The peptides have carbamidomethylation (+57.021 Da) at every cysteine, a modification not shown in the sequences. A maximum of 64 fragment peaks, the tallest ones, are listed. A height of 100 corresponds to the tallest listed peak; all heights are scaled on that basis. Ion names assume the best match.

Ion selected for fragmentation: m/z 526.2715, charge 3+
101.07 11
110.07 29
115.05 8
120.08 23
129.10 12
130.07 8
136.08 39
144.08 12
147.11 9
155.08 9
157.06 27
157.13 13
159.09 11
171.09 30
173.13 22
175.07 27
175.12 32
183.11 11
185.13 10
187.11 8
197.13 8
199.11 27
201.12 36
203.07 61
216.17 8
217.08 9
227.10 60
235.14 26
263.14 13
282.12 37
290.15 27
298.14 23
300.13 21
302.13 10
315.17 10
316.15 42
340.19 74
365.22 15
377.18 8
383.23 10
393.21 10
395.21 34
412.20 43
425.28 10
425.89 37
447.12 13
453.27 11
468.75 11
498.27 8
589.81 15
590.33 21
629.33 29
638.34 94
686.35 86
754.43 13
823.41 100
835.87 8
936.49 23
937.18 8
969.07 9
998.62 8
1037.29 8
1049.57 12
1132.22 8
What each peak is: 175.12 [y1], 290.15 [y2], 629.33 [y5], 315.17 [y5++], 686.35 [y6], 823.41 [y7], 412.20 [y7++], 936.49 [y8], 468.75 [y8++], 1049.57 [y9], 589.81 [y10++], 638.34 [y11++], 425.89 [y11+++], 203.07 [b2], 302.13 [b3], 175.07 [a2], 155.08 [GP internal], 197.13 [VP internal], 199.11 [PE-CO internal], 227.10 [PE internal], 340.19 [PEL internal], 453.27 [PELI internal], 590.33 [PELIH internal], 110.07 [imm(H)]
Ranking:
1. SDVPELIHGPLEDR, 99%
Error: +2.1 ppm | Neutral mass: 1575.793 Da | Order taken from the database: S1-D2, P10-E12

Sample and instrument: The study's record names Homo sapiens and Mycobacterium tuberculosis H37Rv. Conditions of this sample: material: exhaled breath condensate; extract: total protein, trypsin digest. The digesting enzyme was trypsin. The measurements were made on Q Exactive HF-X.